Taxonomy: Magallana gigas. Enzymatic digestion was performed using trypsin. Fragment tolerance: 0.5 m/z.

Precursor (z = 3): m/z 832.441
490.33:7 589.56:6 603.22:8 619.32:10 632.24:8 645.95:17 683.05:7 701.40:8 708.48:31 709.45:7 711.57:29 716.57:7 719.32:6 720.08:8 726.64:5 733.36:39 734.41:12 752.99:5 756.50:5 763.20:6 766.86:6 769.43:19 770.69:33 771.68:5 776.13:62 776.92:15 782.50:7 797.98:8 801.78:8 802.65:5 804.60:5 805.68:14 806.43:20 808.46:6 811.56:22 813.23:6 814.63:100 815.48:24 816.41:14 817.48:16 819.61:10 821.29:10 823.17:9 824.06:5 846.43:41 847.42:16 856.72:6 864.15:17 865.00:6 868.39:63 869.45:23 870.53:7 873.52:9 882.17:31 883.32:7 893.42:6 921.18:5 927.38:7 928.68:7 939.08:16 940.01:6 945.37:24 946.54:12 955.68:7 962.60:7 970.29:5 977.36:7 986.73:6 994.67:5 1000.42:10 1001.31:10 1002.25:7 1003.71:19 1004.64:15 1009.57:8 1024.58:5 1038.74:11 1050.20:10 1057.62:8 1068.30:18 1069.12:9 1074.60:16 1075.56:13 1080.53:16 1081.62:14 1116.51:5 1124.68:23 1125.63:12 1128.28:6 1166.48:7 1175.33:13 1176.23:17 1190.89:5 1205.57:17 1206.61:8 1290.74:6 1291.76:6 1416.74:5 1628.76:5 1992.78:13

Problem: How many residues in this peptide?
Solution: Its length is 22 residues.

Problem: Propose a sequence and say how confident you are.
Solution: {"ARLEGLEVPDPIMEVINEELTK": "99%"}

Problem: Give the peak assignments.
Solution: {"490.33": "y4", "619.32": "y5", "645.95": "b12^2", "708.48": "y12^2", "711.57": "b13^2", "733.36": "y6", "734.41": "y6+i", "766.86": "b14-18^2", "769.43": "b7", "776.13": "b14^2", "814.63": "y14^2", "846.43": "y7", "847.42": "y7+i", "864.15": "y15^2", "868.39": "b8", "869.45": "b8+i", "882.17": "b16^2", "928.68": "y16^2", "939.08": "b17^2", "945.37": "y8", "946.54": "y8+i", "1003.71": "b18^2", "1068.30": "b19^2", "1074.60": "y9", "1075.56": "y9+i", "1080.53": "b10", "1081.62": "b10+i", "1124.68": "b20^2", "1175.33": "b21^2", "1205.57": "y10", "1206.61": "y10+i", "1290.74": "b12", "1291.76": "b12+i"}

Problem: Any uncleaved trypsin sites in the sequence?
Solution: Count: 1. Location: after R2.

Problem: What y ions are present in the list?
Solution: y4, y5, y6, y7, y8, y9, y10, y12, y14, y15 and y16.